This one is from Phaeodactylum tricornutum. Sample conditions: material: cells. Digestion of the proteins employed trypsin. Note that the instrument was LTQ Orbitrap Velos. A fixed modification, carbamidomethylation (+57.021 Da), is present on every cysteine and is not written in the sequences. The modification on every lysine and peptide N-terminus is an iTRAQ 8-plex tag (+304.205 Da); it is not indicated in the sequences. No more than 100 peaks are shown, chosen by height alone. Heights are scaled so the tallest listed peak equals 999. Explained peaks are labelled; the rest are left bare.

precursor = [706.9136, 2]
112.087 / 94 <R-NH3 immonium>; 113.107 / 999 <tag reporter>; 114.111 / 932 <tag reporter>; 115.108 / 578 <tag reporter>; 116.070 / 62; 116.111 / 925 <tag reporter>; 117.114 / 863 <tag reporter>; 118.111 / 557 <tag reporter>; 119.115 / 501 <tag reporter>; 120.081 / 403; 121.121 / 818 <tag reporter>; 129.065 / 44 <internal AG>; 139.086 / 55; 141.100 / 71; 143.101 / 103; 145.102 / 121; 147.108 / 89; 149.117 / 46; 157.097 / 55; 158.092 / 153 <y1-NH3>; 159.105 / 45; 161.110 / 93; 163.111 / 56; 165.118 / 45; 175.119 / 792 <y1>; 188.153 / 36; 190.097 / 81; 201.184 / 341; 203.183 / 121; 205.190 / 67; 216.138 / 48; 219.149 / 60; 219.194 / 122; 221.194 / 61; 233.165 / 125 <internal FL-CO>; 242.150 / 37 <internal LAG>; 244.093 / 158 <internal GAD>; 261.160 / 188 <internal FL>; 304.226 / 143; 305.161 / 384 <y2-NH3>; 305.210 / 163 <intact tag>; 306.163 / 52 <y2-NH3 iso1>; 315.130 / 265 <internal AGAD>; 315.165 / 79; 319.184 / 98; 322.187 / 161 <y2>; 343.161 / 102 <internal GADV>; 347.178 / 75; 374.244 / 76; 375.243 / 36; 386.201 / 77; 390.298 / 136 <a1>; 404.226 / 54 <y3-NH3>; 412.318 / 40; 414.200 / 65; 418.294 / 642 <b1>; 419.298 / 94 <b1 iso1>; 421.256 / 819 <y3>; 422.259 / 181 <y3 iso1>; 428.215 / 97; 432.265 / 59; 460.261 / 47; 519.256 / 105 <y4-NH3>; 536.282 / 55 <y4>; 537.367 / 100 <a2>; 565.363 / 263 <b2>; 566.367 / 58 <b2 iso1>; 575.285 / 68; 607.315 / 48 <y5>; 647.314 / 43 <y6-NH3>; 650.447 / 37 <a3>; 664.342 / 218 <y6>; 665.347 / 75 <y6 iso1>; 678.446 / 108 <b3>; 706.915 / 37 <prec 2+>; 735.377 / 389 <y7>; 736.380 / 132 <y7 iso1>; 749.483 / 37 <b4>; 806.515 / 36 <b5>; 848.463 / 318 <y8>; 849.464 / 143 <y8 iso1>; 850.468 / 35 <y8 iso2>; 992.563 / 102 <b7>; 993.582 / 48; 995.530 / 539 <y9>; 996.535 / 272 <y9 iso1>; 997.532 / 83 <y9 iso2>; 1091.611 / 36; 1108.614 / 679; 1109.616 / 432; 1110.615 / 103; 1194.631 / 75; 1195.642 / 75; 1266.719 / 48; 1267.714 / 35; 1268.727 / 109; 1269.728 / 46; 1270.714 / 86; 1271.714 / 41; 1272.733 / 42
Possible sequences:
1. LFLAGADVFR 99%
Modified residues: only the fixed ones; Precursor mass error: -0.3 ppm; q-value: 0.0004; Order not shown by the fragments: none